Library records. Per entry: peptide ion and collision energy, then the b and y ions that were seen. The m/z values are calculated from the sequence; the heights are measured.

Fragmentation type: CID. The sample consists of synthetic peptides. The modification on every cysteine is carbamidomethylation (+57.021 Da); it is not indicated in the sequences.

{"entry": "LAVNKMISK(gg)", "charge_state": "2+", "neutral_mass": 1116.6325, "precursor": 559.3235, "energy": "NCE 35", "msms": {"185.13": [80, "b2"], "261.16": [330, "y1"], "284.20": [40, "b3"], "329.19": [10, "b6++"], "348.19": [839, "y2"], "398.24": [40, "b4"], "417.73": [40, "y6++"], "429.25": [20, "b8++"], "461.27": [140, "y3"], "467.26": [559, "y7++"], "502.78": [999, "y8++"], "526.33": [90, "b5"], "592.31": [100, "y4"], "657.38": [150, "b6"], "720.41": [100, "y5"], "770.46": [739, "b7"], "834.45": [300, "y6"], "857.49": [320, "b8"], "933.52": [240, "y7"], "1004.56": [30, "y8"]}}

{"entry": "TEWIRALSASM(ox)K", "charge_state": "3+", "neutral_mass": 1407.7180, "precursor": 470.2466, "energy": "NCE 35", "msms": {"231.10": [110, "b2"], "379.20": [10, "b6++"], "381.18": [10, "y3"], "417.18": [20, "b3"], "435.75": [60, "b7++"], "440.24": [30, "y8++"], "452.22": [40, "y4"], "496.78": [90, "y9++"], "539.25": [80, "y5"], "558.30": [30, "b10++"], "589.82": [999, "y10++"], "654.34": [30, "y11++"], "757.40": [10, "b6"]}}

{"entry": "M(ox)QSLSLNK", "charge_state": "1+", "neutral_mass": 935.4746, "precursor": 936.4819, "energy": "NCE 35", "msms": {"261.16": [10, "y2"], "276.10": [160, "b2"], "363.13": [180, "b3"], "374.24": [170, "y3"], "461.27": [869, "y4"], "476.22": [180, "b4"], "563.25": [290, "b5"], "574.36": [480, "y5"], "661.39": [999, "y6"], "676.33": [250, "b6"], "789.45": [70, "y7"], "790.38": [370, "b7"]}}

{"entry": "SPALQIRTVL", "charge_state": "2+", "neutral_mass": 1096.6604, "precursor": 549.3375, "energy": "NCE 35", "msms": {"185.09": [40, "b2"], "231.17": [20, "y2"], "256.13": [110, "b3"], "369.21": [130, "b4"], "383.73": [20, "b7++"], "434.26": [180, "b8++"], "457.30": [20, "y8++"], "483.79": [999, "b9++"], "488.32": [200, "y4"], "497.27": [140, "b5"], "505.82": [90, "y9++"], "601.40": [250, "y5"], "610.36": [100, "b6"], "729.46": [290, "y6"], "766.46": [100, "b7"], "842.55": [100, "y7"], "867.50": [110, "b8"], "913.58": [60, "y8"], "966.57": [70, "b9"]}}

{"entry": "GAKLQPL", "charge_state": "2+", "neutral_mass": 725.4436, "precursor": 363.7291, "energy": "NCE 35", "msms": {"129.07": [60, "b2"], "229.15": [999, "y2"], "257.16": [20, "b3"], "298.18": [190, "b6++"], "357.21": [70, "y3"], "370.24": [30, "b4"], "470.30": [40, "y4"], "498.30": [989, "b5"], "595.36": [10, "b6"], "598.39": [150, "y5"]}}

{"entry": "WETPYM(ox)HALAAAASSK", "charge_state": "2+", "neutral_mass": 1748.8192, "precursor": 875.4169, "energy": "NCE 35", "msms": {"316.13": [30, "b2"], "321.18": [30, "y3"], "392.21": [40, "y4"], "417.18": [60, "b3"], "463.25": [60, "y5"], "534.29": [70, "y6"], "537.27": [30, "y11++"], "605.33": [90, "y7"], "618.81": [40, "y12++"], "644.29": [10, "b11++"], "667.33": [360, "y13++"], "677.29": [80, "b5"], "718.41": [999, "y8"], "758.85": [20, "b14++"], "782.38": [40, "y15++"], "789.45": [110, "y9"], "802.36": [20, "b15++"], "824.33": [30, "b6"], "926.51": [160, "y10"], "961.39": [30, "b7"], "1032.42": [30, "b8"], "1073.54": [60, "y11"], "1145.51": [40, "b9"], "1216.55": [40, "b10"], "1236.60": [20, "y12"], "1287.58": [50, "b11"], "1333.66": [190, "y13"], "1358.62": [50, "b12"], "1429.66": [40, "b13"], "1434.70": [30, "y14"], "1516.69": [20, "b14"]}}

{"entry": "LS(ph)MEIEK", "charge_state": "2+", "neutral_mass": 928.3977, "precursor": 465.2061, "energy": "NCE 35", "msms": {"147.11": [150, "y1"], "259.64": [40, "y4++"], "276.16": [190, "y2"], "281.09": [360, "b2"], "325.16": [30, "y5++"], "389.24": [440, "y3"], "408.66": [120, "y6++"], "412.13": [40, "b3"], "518.28": [310, "y4"], "541.17": [160, "b4"], "649.32": [999, "y5"], "654.26": [90, "b5"], "783.30": [100, "b6"], "816.32": [589, "y6"]}}

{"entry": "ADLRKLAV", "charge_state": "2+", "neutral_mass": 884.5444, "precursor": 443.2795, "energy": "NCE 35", "msms": {"187.07": [10, "b2"], "189.12": [30, "y2"], "349.22": [20, "b6++"], "350.25": [999, "y6++"], "384.74": [140, "b7++"], "407.76": [20, "y7++"], "584.35": [20, "b5"], "697.44": [40, "b6"], "699.49": [10, "y6"], "768.47": [20, "b7"]}}

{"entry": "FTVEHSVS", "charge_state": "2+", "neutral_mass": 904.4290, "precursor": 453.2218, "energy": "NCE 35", "msms": {"205.12": [23, "y2"], "249.12": [454, "b2"], "329.16": [68, "y6++"], "351.17": [68, "b6++"], "379.69": [45, "y7++"], "400.70": [726, "b7++"], "429.21": [91, "y4"], "477.23": [23, "b4"], "558.25": [159, "y5"], "614.29": [68, "b5"], "657.32": [999, "y6"], "701.33": [136, "b6"], "758.37": [136, "y7"], "800.39": [863, "b7"]}}

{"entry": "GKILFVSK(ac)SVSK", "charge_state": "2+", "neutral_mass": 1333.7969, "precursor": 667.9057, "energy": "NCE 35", "msms": {"234.14": [60, "y2"], "299.21": [160, "b3"], "333.21": [40, "y3"], "412.29": [250, "b4"], "420.25": [130, "y4"], "501.80": [30, "b9++"], "559.36": [250, "b5"], "575.35": [20, "y10++"], "590.35": [170, "y5"], "639.40": [40, "y11++"], "658.43": [480, "b6"], "677.38": [480, "y6"], "745.46": [100, "b7"], "776.45": [629, "y7"], "915.57": [110, "b8"], "923.52": [999, "y8"], "1002.60": [50, "b9"], "1036.60": [649, "y9"], "1101.67": [100, "b10"], "1149.69": [390, "y10"], "1188.70": [90, "b11"]}}

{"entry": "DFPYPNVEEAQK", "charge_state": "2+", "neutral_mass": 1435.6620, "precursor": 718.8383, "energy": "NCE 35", "msms": {"263.10": [20, "b2"], "360.16": [20, "b3"], "457.73": [50, "y8++"], "475.25": [100, "y4"], "523.22": [40, "b4"], "587.79": [999, "y10++"], "604.29": [30, "y5"], "661.32": [50, "y11++"], "703.36": [20, "y6"], "817.41": [10, "y7"], "833.38": [10, "b7"], "914.46": [340, "y8"], "1077.52": [30, "y9"], "1174.57": [50, "y10"]}}

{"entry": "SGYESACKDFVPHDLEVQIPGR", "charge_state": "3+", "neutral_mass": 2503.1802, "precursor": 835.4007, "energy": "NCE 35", "msms": {"285.67": [20, "y5++"], "308.12": [30, "b3"], "329.19": [190, "y3"], "335.21": [30, "y6++"], "399.73": [20, "y7++"], "437.17": [30, "b4"], "442.28": [100, "y4"], "456.27": [30, "y8++"], "499.70": [30, "b9++"], "513.78": [40, "y9++"], "524.20": [240, "b5"], "570.34": [230, "y5"], "573.23": [100, "b10++"], "582.31": [190, "y10++"], "595.24": [70, "b6"], "630.84": [829, "y11++"], "669.40": [559, "y6"], "671.29": [120, "b12++"], "680.37": [130, "y12++"], "739.82": [150, "b13++"], "753.91": [380, "y13++"], "755.27": [180, "b7"], "797.34": [500, "b14++"], "798.45": [470, "y7"], "811.42": [190, "y14++"], "853.88": [110, "b15++"], "875.47": [120, "y15++"], "883.36": [70, "b8"], "911.53": [599, "y8"], "918.40": [370, "b16++"], "955.48": [240, "y16++"], "967.93": [220, "b17++"], "991.00": [240, "y17++"], "998.39": [310, "b9"], "1026.56": [559, "y9"], "1031.96": [260, "b18++"], "1034.52": [320, "y18++"], "1088.50": [330, "b19++"], "1099.04": [140, "y19++"], "1137.03": [40, "b20++"], "1145.46": [180, "b10"], "1163.62": [120, "y10"], "1165.54": [110, "b21++"], "1180.57": [50, "y20++"], "1209.08": [40, "y21++"], "1244.53": [999, "b11"], "1260.67": [350, "y11"], "1341.58": [30, "b12"], "1359.74": [20, "y12"]}}

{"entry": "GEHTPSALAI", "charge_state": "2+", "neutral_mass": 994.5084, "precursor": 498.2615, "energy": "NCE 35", "msms": {"203.14": [120, "y2"], "316.22": [20, "y3"], "397.20": [90, "b8++"], "425.18": [20, "b4"], "432.71": [999, "b9++"], "571.34": [10, "y6"], "680.30": [40, "b7"], "793.38": [280, "b8"], "864.42": [190, "b9"]}}